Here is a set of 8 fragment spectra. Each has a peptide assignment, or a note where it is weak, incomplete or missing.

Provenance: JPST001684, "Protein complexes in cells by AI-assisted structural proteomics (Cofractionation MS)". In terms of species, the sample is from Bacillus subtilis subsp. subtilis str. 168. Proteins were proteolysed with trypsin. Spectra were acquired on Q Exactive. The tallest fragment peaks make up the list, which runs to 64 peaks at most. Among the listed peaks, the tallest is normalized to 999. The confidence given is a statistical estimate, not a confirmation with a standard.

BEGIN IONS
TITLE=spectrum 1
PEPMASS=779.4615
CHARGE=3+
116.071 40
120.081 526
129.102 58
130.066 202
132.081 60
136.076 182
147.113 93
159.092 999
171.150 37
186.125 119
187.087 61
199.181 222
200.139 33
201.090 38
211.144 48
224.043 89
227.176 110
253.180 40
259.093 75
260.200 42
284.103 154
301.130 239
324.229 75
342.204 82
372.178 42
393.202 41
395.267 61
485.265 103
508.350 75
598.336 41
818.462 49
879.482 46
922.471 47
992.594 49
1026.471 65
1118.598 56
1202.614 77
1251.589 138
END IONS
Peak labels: 147.113 y1 +K, 260.200 y2 +I, 818.462 y8, 1118.598 y11 +ATQ, 227.176 b2 +LI, 342.204 b3 +D, 485.265 b4 +E[Methyl], 598.336 b5 +I, 992.594 b9, 129.102 y1-H2O, 199.181 a2
Peptide call: LIDE[Methyl]IPIIALLATQAEGTTVIK (40%)

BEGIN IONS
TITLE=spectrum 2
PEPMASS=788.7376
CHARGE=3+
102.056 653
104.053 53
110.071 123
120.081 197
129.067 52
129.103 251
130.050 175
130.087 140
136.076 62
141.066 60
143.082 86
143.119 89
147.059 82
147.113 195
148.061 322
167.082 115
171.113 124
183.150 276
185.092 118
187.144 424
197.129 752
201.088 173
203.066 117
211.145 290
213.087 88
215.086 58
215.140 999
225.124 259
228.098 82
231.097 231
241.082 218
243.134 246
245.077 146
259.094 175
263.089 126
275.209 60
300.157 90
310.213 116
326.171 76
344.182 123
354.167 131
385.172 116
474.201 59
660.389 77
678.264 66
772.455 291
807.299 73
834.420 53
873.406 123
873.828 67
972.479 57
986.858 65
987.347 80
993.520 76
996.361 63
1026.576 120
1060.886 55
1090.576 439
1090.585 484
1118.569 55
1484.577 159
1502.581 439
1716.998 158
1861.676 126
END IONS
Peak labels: 147.113 y1 +K, 187.144 y3++ +LI, 660.389 y6 +GET, 993.520 y9 +SVM[+15.9949], 1090.585 y10 +P, 215.140 b2 +TL, 873.406 b8, 972.479 b9 +V, 129.103 y1-H2O, 130.087 y1-NH3, 1026.576 y10-CH4SO, 197.129 b2-H2O, 300.157 internal-GIE, 326.171 internal-ETL-H2O, 344.182 internal-ETL, 474.201 internal-C[+71.0371]GIE, 102.056 Imm-E, 104.053 Imm-M
Peptide call: TLNAC[+71.0371]GIEVAETPSVM[+15.9949]GETLIK selected as M+1 (80%)

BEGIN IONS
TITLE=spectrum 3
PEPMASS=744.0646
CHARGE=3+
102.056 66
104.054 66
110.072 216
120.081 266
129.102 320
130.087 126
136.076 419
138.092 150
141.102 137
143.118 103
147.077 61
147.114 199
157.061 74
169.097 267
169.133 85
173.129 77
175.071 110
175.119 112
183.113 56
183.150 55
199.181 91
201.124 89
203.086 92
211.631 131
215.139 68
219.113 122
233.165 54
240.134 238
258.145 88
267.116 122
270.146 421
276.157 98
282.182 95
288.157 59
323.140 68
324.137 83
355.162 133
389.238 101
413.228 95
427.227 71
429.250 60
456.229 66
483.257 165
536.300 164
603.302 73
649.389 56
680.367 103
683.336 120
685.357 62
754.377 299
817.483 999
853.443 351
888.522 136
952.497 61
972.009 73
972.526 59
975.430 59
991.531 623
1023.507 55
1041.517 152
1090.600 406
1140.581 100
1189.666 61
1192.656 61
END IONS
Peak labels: 147.114 y1 +K, 276.157 y2 +E, 389.238 y3 +L, 536.300 y4 +F, 649.389 y5 +L, 817.483 y7 +PA, 888.522 y8 +A, 991.531 y9 +C, 1090.600 y10 +V, 1189.666 y11 +V, 972.009 y19++, 175.071 b2 +SS, 288.157 b3 +I, 1041.517 b11, 1140.581 b12 +V, 129.102 y1-H2O, 130.087 y1-NH3, 258.145 y2-H2O, 157.061 b2-H2O, 270.146 b3-H2O, 1023.507 b11-H2O, 147.077 a2, 141.102 internal-PA-CO, 169.097 internal-PA, 173.129 internal-SI-CO, 183.113 internal-SI-H2O, 201.124 internal-SI, 203.086 internal-VC, 240.134 internal-PAA, 282.182 internal-IPA, 355.162 internal-PAAD, 429.250 internal-PALF, 483.257 internal-PAADK, 102.056 Imm-E, 120.081 Imm-F
Peptide call: SSIPAADKAEAVVCAPALFLEK (90%)

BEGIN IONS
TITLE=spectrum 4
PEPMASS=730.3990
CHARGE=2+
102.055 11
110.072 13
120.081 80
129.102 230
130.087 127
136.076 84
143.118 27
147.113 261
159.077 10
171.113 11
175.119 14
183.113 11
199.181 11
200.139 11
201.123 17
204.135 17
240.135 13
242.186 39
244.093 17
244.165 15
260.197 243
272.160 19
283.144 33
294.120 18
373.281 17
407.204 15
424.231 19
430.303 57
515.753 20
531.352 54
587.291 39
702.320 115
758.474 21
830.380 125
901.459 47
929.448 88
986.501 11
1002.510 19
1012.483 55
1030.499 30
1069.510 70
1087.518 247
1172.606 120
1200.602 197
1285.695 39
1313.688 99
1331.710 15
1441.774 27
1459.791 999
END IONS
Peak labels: 147.113 y1 +K, 260.197 y2 +L, 373.281 y3 +I, 430.303 y4 +G, 531.352 y5 +T, 758.474 y7 +QV, 424.231 b4, 587.291 b5 +Y, 702.320 b6 +D, 830.380 b7 +Q, 929.448 b8 +V, 1030.499 b9 +T, 515.753 b9++, 1087.518 b10 +G, 1200.602 b11 +I, 1313.688 b12 +L, 129.102 y1-H2O, 130.087 y1-NH3, 242.186 y2-H2O, 294.120 b3-NH3, 407.204 b4-NH3, 1012.483 b9-H2O, 1069.510 b10-H2O, 901.459 a8, 1172.606 a11, 1285.695 a12, 1459.791 parent, 143.118 internal-GL-CO, 159.077 internal-TG, 171.113 internal-GL, 183.113 internal-VT-H2O, 201.123 internal-VT, 244.093 internal-DQ, 272.160 internal-TGI, 136.076 Imm-Y
Peptide call: RN[Ammonia-loss]GLYDQVTGILK (70%)

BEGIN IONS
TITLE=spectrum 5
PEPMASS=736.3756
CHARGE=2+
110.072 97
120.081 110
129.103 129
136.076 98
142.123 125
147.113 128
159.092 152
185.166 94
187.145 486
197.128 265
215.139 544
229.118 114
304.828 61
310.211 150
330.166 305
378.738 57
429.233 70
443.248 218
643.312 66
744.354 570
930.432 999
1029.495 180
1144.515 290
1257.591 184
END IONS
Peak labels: 147.113 y1 +K, 643.312 y7, 744.354 y8 +T, 930.432 y9 +W, 1029.495 y10 +V, 1144.515 y11 +D, 1257.591 y12 +L, 215.139 b2 +LT, 443.248 b4 +LD, 129.103 y1-H2O, 197.128 b2-H2O, 310.211 b3-H2O, 187.145 a2, 229.118 internal-LD, 330.166 internal-TLD, 429.233 internal-TLDV, 159.092 Imm-W
Peptide call: LTLDVWTDGST[Dehydrated]GPK (40%); else LTLDVWTD[Dehydrated]GSTGPK (35%); else LTLDVWTDGS[Dehydrated]TGPK (5%); else LTLDVWT[Dehydrated]DGSTGPK (5%)
The doubt is over which residue is modified.

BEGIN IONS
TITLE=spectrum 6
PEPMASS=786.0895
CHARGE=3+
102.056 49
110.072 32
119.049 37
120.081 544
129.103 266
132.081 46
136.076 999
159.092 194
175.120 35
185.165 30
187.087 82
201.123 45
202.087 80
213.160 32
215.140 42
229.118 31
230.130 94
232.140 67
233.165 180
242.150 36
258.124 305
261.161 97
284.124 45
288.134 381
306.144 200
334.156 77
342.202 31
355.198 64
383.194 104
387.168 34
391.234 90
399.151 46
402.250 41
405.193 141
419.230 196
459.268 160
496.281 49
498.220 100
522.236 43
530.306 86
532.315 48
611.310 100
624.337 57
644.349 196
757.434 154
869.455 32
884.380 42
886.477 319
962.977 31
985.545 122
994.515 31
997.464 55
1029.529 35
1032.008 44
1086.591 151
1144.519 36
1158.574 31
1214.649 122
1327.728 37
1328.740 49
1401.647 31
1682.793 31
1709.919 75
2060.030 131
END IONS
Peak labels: no ion series assigned
Peptide call: no peptide assigned

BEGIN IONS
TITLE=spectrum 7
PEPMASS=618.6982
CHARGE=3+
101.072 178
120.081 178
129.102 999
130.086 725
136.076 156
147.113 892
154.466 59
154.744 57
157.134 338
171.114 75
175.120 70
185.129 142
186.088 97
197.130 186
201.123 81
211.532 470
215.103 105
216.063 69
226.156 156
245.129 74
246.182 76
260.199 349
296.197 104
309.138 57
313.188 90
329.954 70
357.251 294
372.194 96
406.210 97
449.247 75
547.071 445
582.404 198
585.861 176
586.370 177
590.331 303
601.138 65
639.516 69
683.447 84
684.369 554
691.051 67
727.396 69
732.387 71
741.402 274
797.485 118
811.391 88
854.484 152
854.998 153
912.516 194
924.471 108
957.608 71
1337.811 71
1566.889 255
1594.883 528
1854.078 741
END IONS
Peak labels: 147.113 y1 +K, 260.199 y2 +L, 957.608 y9, 585.861 y11++ +GR, 684.369 b6, 741.402 b7 +G, 449.247 b8++ +R, 1594.883 b15, 854.484 b16++ +L, 129.102 y1-H2O, 130.086 y1-NH3, 732.387 b14-H2O++, 1854.078 parent, 296.197 internal-PVV
Peptide call: VRELAN[Deamidated]GRPVVTTSLLK (80%)

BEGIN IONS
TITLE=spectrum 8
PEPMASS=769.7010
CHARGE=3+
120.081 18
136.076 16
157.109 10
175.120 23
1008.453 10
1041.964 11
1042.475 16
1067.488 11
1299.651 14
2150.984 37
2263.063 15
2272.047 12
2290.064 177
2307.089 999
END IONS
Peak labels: no ion series assigned
Peptide call: no confident match